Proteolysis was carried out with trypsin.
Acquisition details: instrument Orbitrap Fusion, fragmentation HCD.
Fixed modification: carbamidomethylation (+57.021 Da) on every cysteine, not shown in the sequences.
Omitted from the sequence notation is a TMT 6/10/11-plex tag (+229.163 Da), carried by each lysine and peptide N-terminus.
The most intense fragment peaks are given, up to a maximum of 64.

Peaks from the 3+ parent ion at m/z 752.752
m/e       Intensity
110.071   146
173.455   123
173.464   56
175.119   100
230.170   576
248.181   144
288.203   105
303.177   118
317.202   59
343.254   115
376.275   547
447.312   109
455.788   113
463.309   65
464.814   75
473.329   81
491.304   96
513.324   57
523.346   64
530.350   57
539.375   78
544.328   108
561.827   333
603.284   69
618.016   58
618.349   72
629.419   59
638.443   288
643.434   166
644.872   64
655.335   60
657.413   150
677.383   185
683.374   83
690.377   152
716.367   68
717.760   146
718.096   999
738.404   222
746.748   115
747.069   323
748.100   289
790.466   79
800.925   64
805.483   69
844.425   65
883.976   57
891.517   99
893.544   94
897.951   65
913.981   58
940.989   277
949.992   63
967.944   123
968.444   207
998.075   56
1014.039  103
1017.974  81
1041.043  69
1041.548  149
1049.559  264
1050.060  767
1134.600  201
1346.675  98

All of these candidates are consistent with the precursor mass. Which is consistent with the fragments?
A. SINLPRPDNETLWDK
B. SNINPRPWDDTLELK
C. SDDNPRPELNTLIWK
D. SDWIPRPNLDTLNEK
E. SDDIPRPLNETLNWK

SINLPRPDNETLWDK, labeled A. The number of matched b and y ions is 15 for A, 5 for B, 3 for C, 3 for D and 3 for E.

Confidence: 0.99
Fragment matches: 230.17 intact tag; 317.20 b1; 376.28 y1; 455.79 b6(2+); 491.30 y2; 544.33 b3; 561.83 b8(2+); 629.42 a4; 657.41 b4; 677.38 y3; 683.37 b10(2+); 746.75 precursor-18(3+); 747.07 precursor-17(3+); 790.47 y4; 891.52 y5; 893.54 b6-17; 913.98 y13(2+); 940.99 b14(2+); 1134.60 y7; 1346.68 y9